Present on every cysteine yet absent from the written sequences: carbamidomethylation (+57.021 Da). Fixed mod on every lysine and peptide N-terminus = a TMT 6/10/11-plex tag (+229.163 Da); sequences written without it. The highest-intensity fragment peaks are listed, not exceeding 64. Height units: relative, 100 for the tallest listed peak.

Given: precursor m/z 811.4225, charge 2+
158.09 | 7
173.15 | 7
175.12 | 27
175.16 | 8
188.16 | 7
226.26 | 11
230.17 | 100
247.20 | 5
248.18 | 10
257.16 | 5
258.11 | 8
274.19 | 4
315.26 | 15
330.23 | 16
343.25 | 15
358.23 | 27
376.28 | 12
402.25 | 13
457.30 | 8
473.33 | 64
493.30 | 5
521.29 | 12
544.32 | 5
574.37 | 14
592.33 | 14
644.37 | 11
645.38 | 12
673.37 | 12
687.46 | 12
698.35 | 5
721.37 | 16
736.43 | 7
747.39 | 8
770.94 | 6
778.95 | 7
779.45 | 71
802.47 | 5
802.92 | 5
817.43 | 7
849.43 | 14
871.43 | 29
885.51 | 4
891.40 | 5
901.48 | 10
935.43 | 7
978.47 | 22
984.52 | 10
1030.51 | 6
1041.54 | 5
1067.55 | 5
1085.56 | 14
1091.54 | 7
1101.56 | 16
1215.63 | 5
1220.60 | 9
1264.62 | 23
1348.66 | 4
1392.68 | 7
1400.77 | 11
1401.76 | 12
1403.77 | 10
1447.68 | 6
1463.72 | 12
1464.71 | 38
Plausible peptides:
1) QYAEQELEQVR (almost certain)
Error: -0.4 ppm
Explained intensity: 42%
Cleavages seen: 10 of 10
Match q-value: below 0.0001
Fragment annotation:
ion	m/z
y1-NH3	158.09
y1	175.12
cleaved tag	230.17
y2-NH3	257.16
y2	274.19
a1	330.23
b1	358.23
y3	402.25
a2	493.30
b2	521.29
b3	592.33
y5	644.37
b4	721.37
precursor-NH3++	802.92
b5	849.43
y7	901.48
b6	978.47
y8	1030.51
b7	1091.54
y9	1101.56
b8	1220.60
y10	1264.62
b9	1348.66

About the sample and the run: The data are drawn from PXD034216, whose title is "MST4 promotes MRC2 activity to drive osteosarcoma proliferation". Biological source: Homo sapiens. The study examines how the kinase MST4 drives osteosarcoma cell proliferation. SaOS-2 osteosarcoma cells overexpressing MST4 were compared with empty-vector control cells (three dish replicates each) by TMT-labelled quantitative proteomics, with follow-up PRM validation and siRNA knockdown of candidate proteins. The sample: strain: SaOS-2; material: osteosarcoma cells; tmt mix: MST4 overexpression and empty vector control, three replicates each. Enzyme used for proteolysis: trypsin. The fragmentation method was HCD, and the measurements were made on Orbitrap Fusion.